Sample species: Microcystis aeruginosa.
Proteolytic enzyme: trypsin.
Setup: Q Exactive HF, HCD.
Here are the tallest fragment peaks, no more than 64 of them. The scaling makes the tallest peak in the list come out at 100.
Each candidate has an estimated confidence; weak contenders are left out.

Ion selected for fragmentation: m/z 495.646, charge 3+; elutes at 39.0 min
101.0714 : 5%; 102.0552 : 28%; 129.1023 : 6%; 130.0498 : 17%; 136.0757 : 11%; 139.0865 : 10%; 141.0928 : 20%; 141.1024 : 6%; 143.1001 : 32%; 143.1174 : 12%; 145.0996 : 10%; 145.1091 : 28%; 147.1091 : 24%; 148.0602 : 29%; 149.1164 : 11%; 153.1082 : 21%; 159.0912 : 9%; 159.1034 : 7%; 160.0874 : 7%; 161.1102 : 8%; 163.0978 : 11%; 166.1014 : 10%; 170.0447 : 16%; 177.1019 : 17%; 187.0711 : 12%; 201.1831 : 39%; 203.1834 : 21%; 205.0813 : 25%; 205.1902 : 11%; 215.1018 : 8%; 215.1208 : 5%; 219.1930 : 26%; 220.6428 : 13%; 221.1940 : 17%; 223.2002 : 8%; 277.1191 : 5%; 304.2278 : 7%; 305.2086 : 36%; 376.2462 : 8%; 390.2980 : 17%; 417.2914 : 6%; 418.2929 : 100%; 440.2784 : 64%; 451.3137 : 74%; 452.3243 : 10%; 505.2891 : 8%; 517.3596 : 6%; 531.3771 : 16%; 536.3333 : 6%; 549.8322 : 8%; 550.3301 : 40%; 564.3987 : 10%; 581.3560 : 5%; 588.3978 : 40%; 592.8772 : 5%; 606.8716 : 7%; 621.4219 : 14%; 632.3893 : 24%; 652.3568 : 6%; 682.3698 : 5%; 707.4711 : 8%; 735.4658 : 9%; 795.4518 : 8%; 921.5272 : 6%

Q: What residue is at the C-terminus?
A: That is lysine (K).

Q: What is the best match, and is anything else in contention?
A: [+304.2054]-LLGFEGLK[+304.2054] (confidence 99%)

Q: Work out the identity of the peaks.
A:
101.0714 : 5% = ?; 102.0552 : 28% = immonium E; 129.1023 : 6% = ?; 130.0498 : 17% = ?; 136.0757 : 11% = ?; 139.0865 : 10% = ?; 141.0928 : 20% = ?; 141.1024 : 6% = ?; 143.1001 : 32% = ?; 143.1174 : 12% = ?; 145.0996 : 10% = ?; 145.1091 : 28% = ?; 147.1091 : 24% = ?; 148.0602 : 29% = ?; 149.1164 : 11% = ?; 153.1082 : 21% = ?; 159.0912 : 9% = ?; 159.1034 : 7% = ?; 160.0874 : 7% = ?; 161.1102 : 8% = ?; 163.0978 : 11% = ?; 166.1014 : 10% = ?; 170.0447 : 16% = ?; 177.1019 : 17% = ?; 187.0711 : 12% = ?; 201.1831 : 39% = ?; 203.1834 : 21% = ?; 205.0813 : 25% = ?; 205.1902 : 11% = ?; 215.1018 : 8% = ?; 215.1208 : 5% = ?; 219.1930 : 26% = ?; 220.6428 : 13% = ?; 221.1940 : 17% = ?; 223.2002 : 8% = ?; 277.1191 : 5% = ?; 304.2278 : 7% = ?; 305.2086 : 36% = whole tag; 376.2462 : 8% = ?; 390.2980 : 17% = a1; 417.2914 : 6% = ?; 418.2929 : 100% = b1; 440.2784 : 64% = ?; 451.3137 : 74% = y1; 452.3243 : 10% = ?; 505.2891 : 8% = ?; 517.3596 : 6% = ?; 531.3771 : 16% = b2; 536.3333 : 6% = ?; 549.8322 : 8% = ?; 550.3301 : 40% = ?; 564.3987 : 10% = y2; 581.3560 : 5% = ?; 588.3978 : 40% = b3; 592.8772 : 5% = ?; 606.8716 : 7% = ?; 621.4219 : 14% = y3; 632.3893 : 24% = ?; 652.3568 : 6% = ?; 682.3698 : 5% = ?; 707.4711 : 8% = a4; 735.4658 : 9% = b4; 795.4518 : 8% = ?; 921.5272 : 6% = b6